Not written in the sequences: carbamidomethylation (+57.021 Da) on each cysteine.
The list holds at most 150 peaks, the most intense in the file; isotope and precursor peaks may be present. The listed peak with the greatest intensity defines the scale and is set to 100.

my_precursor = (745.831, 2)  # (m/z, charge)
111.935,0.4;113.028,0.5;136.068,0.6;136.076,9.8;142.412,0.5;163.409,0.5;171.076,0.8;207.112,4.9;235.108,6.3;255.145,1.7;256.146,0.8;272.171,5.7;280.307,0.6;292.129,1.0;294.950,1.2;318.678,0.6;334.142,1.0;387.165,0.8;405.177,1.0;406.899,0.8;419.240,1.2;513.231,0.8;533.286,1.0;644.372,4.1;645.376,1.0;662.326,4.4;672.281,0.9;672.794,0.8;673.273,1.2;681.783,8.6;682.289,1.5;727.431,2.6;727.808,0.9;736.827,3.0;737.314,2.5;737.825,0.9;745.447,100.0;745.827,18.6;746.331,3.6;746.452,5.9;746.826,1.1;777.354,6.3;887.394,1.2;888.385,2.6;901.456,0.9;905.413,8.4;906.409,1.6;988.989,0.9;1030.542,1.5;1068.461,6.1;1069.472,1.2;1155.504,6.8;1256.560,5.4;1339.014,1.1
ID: YATSYQDENFPR
Reliability: very high
Modified residues: none
Calculated monoisotopic mass: 1489.6474 Da
Bond coverage: 9 of 11
Measured neutral mass: 1489.647 Da
Residues whose order the peaks leave open: Y1-A2, P11-R12
Peak identities: 745.83: precursor²⁺, 136.08: imm Y, 905.41: y7, 1155.50: y9, 777.35: y6, 235.11: b2, 1068.46: y8, 272.17: y2, 1256.56: y10, 207.11: a2, 662.33: y5, 746.33: precursor²⁺ M+1, 736.83: precursor-H2O²⁺, 888.39: y7-NH3, 737.31: precursor-NH3²⁺, 255.15: y2-NH3, 906.41: y7 M+1, 419.24: y3, 1069.47: y8 M+1, 887.39: y7-H2O, 746.83: precursor²⁺ M+2, 533.29: y4, 405.18: b4-H2O, 292.13: int(YQ)

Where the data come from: Sample origin: Homo sapiens. Precursors were fragmented using HCD.